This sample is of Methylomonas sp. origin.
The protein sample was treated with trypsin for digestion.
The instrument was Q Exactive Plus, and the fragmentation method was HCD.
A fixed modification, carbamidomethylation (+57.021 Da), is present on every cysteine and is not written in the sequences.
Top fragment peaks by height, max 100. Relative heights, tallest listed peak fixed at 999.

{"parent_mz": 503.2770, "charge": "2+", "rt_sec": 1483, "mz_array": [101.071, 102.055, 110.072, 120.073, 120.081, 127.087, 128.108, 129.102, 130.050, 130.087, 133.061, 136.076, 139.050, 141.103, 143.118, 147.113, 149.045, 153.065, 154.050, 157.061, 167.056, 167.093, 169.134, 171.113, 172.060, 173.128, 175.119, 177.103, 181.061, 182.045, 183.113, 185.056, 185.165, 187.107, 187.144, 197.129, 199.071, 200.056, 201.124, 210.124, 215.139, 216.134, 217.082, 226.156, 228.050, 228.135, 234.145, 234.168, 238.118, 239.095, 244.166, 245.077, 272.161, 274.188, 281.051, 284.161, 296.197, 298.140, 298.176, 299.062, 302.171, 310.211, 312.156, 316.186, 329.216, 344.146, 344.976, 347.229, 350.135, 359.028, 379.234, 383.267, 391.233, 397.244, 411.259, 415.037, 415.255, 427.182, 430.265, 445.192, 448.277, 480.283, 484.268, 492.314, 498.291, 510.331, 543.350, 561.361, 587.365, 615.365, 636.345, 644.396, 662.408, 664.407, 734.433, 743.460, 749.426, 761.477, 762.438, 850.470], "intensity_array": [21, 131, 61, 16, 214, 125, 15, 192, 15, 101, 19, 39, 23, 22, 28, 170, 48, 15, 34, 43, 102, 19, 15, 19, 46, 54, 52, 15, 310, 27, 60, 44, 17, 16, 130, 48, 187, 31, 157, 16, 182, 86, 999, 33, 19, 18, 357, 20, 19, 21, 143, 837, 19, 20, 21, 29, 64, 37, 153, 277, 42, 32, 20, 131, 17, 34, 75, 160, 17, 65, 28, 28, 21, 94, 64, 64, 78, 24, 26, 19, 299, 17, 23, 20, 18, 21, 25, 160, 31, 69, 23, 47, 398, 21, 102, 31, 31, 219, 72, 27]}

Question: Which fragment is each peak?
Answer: Imm-E 102.055 | y(1)-H2O 129.102 | y(1)-NH3 130.087 | y(1) 147.113 | int VT-CO 173.128 | int VT-H2O 183.113 | int TL-CO 187.144 | int TL-H2O 197.129 | int VT 201.124 | int TL 215.139 | y(2)-H2O 216.134 | a(2) 217.082 | y(2) 234.145 | b(2) 245.077 | int TLS-H2O 284.161 | int TLT-H2O 298.176 | int TLS 302.171 | int TLT 316.186 | y(3)-H2O 329.216 | b(3) 344.146 | y(3) 347.229 | int VTLT 415.255 | b(4)-H2O 427.182 | y(4)-H2O 430.265 | b(4) 445.192 | y(4) 448.277 | y(5)-H2O 543.350 | y(5) 561.361 | y(6)-H2O 644.396 | y(6) 662.408 | y(7)-H2O 743.460 | y(7) 761.477

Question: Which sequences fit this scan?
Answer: DEVTLTLSK
Match confidence: high, 99%

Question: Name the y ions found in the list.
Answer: y1, y2, y3, y4, y5, y6 and y7.

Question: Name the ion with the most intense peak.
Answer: m/z 217.082 is labelled a(2), which refers to the first 2 residues (DE), charge 1+, minus CO.

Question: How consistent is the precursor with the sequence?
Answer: The calculated m/z is 503.2768, so the error is +0.5 ppm.